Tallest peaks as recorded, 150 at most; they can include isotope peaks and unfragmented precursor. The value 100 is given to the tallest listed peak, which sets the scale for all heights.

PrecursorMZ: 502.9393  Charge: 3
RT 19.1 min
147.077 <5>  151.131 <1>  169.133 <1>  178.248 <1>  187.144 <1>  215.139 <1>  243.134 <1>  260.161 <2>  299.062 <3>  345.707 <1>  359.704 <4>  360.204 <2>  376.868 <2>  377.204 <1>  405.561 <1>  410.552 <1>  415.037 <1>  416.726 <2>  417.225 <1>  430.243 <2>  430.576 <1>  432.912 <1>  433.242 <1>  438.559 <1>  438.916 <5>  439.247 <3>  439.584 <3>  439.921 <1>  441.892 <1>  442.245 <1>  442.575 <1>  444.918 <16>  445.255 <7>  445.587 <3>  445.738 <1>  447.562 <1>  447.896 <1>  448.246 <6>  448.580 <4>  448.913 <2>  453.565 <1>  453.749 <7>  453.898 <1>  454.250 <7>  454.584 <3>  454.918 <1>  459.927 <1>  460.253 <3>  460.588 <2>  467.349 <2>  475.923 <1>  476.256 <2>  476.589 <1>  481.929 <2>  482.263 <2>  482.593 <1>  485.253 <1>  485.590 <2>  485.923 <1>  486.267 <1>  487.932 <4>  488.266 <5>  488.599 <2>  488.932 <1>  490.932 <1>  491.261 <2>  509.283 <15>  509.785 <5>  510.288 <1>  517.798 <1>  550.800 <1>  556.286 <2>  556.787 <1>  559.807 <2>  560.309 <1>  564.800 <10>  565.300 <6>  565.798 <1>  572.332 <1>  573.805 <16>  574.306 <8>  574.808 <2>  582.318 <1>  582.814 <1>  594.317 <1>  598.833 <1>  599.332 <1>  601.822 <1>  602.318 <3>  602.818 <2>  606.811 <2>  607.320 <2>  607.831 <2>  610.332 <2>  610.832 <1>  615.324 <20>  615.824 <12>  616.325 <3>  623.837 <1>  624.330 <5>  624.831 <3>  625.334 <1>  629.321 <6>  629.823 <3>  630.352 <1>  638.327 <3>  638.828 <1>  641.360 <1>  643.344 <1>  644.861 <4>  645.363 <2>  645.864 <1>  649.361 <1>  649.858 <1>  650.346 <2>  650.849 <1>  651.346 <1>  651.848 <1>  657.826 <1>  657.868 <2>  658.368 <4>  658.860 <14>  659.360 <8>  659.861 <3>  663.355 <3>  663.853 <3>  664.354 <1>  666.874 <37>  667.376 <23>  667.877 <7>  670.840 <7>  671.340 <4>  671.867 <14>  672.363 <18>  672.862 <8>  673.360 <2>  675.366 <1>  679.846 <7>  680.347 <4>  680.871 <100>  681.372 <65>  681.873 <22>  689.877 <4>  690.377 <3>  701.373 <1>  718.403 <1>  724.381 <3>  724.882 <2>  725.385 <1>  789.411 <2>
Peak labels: y1 (147.077); internal-TL-CO (187.144); internal-TL (215.139); y2-NH3 (243.134); y2 (260.161); b5++ (359.704); b5++ isotope (360.204); b6++ (416.726); b6++ isotope (417.225); b8++ (509.283); b8++ isotope (509.785); b8++ 2nd isotope (510.288); b9-H2O++ (564.800); b9-H2O++ isotope (565.300); b9-H2O++ 2nd isotope (565.798); b4-NH3 (572.332); b9++ (573.805); b9++ isotope (574.306); b9++ 2nd isotope (574.808); b10-H2O++ (615.324); b10-H2O++ isotope (615.824); b10-H2O++ 2nd isotope (616.325); b10++ (624.330); b10++ isotope (624.831); b10++ 2nd isotope (625.334); b11-H2O++ (671.867); b11-NH3++ (672.363); b11-NH3++ isotope (672.862); b11-NH3++ 2nd isotope (673.360); y6 (675.366); b11++ (680.871); b11++ isotope (681.372); b11++ 2nd isotope (681.873); b5-NH3 (701.373); b5 (718.403); y7 (789.411)
Sequence: RRYLENGKETLQ
Match confidence: 0.99
Mods: none
Precursor error: +0.7 ppm
Matched intensity: 52%
Bond coverage: 6 of 11
Measured neutral mass: 1505.796 Da
Order not shown by the fragments: R1-E5, G7-K8

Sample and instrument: Taxonomy: Homo sapiens. Experimental condition: material: CD34-enriched hematopoietic progenitor cells from mobilized blood; clinical group: benign (no hematological malignancy); extract: HLA class I peptides (W6/32 immunoaffinity); method: nano-LC-MS/MS, Orbitrap Fusion Lumos, CID, positive. Was there a digestion step? No, the peptides were measured without protease treatment. Fragmentation method: CID.